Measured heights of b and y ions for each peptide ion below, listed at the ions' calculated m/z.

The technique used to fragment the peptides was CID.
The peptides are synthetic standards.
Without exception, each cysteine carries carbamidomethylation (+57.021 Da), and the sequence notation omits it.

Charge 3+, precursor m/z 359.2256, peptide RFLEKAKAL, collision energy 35
132.102(281) [y1]
201.639(31) [y4²⁺]
203.139(109) [y2]
265.687(422) [y5²⁺]
304.177(234) [b2]
330.208(62) [y6²⁺]
331.234(125) [y3]
337.703(172) [b5²⁺]
373.221(94) [b6²⁺]
386.750(16) [y7²⁺]
402.271(875) [y4]
417.261(734) [b3]
437.269(938) [b7²⁺]
472.787(984) [b8²⁺]
530.366(406) [y5]
546.303(1000) [b4]
659.409(47) [y6]
674.398(62) [b5]
745.436(94) [b6]

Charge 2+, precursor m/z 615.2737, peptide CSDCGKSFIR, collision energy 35
175.119(105) [y1]
248.070(158) [b2]
288.203(105) [y2]
325.703(53) [y5²⁺]
354.626(158) [b6²⁺]
363.097(316) [b3]
398.142(53) [b7²⁺]
434.229(737) [y7²⁺]
435.271(368) [y3]
491.742(421) [y8²⁺]
522.303(1000) [y4]
523.128(316) [b4]
528.218(53) [b9²⁺]
535.258(263) [y9²⁺]
580.149(316) [b5]
650.398(158) [y5]
707.420(526) [y6]
708.244(263) [b6]
795.276(105) [b7]
867.451(790) [y7]
942.344(105) [b8]
982.477(421) [y8]
1055.428(316) [b9]

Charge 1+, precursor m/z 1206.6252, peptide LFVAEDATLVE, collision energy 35
560.308(10) [b5]
675.335(20) [b6]
746.372(40) [b7]
847.420(120) [b8]
946.473(100) [y9]
960.504(580) [b9]
1059.572(1000) [b10]

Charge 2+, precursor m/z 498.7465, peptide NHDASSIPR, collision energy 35
252.109(567) [b2]
272.172(200) [y2]
367.136(167) [b3]
385.256(33) [y3]
438.173(167) [b4]
441.725(333) [y8²⁺]
472.288(667) [y4]
525.205(33) [b5]
559.320(267) [y5]
630.357(400) [y6]
725.321(67) [b7]
745.384(1000) [y7]

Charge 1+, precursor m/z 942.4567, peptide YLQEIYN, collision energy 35
405.213(50) [b3]
534.256(260) [b4]
538.251(20) [y4]
647.340(730) [b5]
666.309(80) [y5]
810.403(1000) [b6]

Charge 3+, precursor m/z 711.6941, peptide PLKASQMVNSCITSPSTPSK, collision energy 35
234.145(20) [y2]
308.669(20) [y6²⁺]
313.187(20) [b6²⁺]
331.198(270) [y3]
339.239(80) [b3]
352.185(10) [y7²⁺]
378.707(30) [b7²⁺]
402.709(20) [y8²⁺]
410.276(40) [b4]
428.241(90) [b8²⁺]
432.245(40) [y4]
459.251(30) [y9²⁺]
485.263(60) [b9²⁺]
497.308(40) [b5]
519.277(40) [y5]
528.779(80) [b10²⁺]
539.266(40) [y10²⁺]
582.782(50) [y11²⁺]
608.794(110) [b11²⁺]
616.330(670) [y6]
625.367(100) [b6]
639.803(50) [y12²⁺]
665.336(270) [b12²⁺]
689.338(60) [y13²⁺]
703.362(580) [y7]
754.858(30) [y14²⁺]
756.407(120) [b7]
759.376(140) [b14²⁺]
804.410(1000) [y8]
807.903(20) [b15²⁺]
818.887(10) [y15²⁺]
851.419(70) [b16²⁺]
855.476(180) [b8]
862.403(20) [y16²⁺]
897.922(10) [y17²⁺]
901.942(150) [b17²⁺]
917.494(350) [y9]
950.469(10) [b18²⁺]
961.969(100) [y18²⁺]
969.519(110) [b9]
993.985(40) [b19²⁺]
1018.511(20) [y19²⁺]
1056.551(60) [b10]
1077.525(140) [y10]
1164.557(90) [y11]
1216.581(40) [b11]
1278.599(120) [y12]
1329.665(20) [b12]

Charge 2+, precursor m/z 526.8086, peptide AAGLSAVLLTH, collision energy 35
156.077(20) [y1]
200.103(100) [b3]
257.124(110) [y2]
313.187(270) [b4]
370.208(320) [y3]
370.719(50) [y7²⁺]
400.219(130) [b5]
427.261(30) [y8²⁺]
455.771(90) [y9²⁺]
471.256(200) [b6]
483.293(420) [y4]
491.290(90) [y10²⁺]
570.325(190) [b7]
582.361(380) [y5]
653.398(360) [y6]
683.409(260) [b8]
740.430(1000) [y7]
796.493(130) [b9]
853.514(40) [y8]
897.540(40) [b10]
910.536(270) [y9]

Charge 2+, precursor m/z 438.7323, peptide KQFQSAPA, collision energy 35
187.108(670) [y2]
257.161(20) [b2]
258.145(30) [y3]
345.177(50) [y4]
394.208(80) [b7²⁺]
404.229(30) [b3]
473.235(20) [y5]
532.288(70) [b4]
619.320(40) [b5]
620.304(40) [y6]
690.357(1000) [b6]

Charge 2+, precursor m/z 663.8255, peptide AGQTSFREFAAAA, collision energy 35
232.129(20) [y3]
303.166(10) [y4]
548.265(130) [b10²⁺]
583.783(560) [b11²⁺]
592.273(10) [b6]
619.302(1000) [b12²⁺]
628.307(10) [y12²⁺]
735.378(20) [y7]
748.374(30) [b7]
877.416(30) [b8]
882.447(30) [y8]
969.479(20) [y9]
1024.485(70) [b9]
1070.526(20) [y10]
1095.522(120) [b10]
1166.559(60) [b11]

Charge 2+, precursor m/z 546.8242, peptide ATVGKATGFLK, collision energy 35
173.092(44) [b2]
260.197(67) [y2]
329.182(22) [b4]
382.737(67) [y7²⁺]
407.265(22) [y3]
411.248(111) [y8²⁺]
457.277(67) [b5]
460.782(1000) [y9²⁺]
464.287(111) [y4]
511.306(267) [y10²⁺]
528.314(222) [b6]
565.334(156) [y5]
629.362(44) [b7]
636.372(444) [y6]
686.383(22) [b8]
764.466(133) [y7]
821.488(556) [y8]
833.452(156) [b9]
920.556(156) [y9]
946.536(222) [b10]

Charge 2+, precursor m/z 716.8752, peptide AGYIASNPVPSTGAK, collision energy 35
275.171(20) [y3]
292.129(40) [b3]
376.219(20) [y4]
405.213(60) [b4]
463.251(20) [y5]
476.250(90) [b5]
560.304(630) [y6]
563.282(70) [b6]
571.314(110) [y12²⁺]
652.846(20) [y13²⁺]
659.372(140) [y7]
677.325(180) [b7]
756.425(1000) [y8]
774.378(10) [b8]
870.468(190) [y9]
873.446(300) [b9]
957.500(300) [y10]
970.499(10) [b10]
1028.537(220) [y11]
1057.531(10) [b11]
1141.621(20) [y12]
1158.579(20) [b12]
1286.638(20) [b14]

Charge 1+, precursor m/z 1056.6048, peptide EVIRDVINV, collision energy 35
345.213(10) [y3]
444.282(10) [y4]
498.303(270) [b4]
559.309(10) [y5]
613.330(410) [b5]
712.399(120) [b6]
715.410(80) [y6]
825.483(290) [b7]
828.494(160) [y7]
927.562(600) [y8]
939.526(1000) [b8]

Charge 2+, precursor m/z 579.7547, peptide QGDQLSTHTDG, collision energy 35
292.114(54) [y3]
301.114(107) [b3]
429.173(161) [y4]
429.701(54) [y8²⁺]
484.725(107) [b9²⁺]
487.215(36) [y9²⁺]
515.725(143) [y10²⁺]
530.221(268) [y5]
542.257(518) [b5]
617.253(1000) [y6]
629.289(36) [b6]
730.337(303) [y7]
858.395(71) [y8]
867.396(54) [b8]
973.422(36) [y9]
1030.444(18) [y10]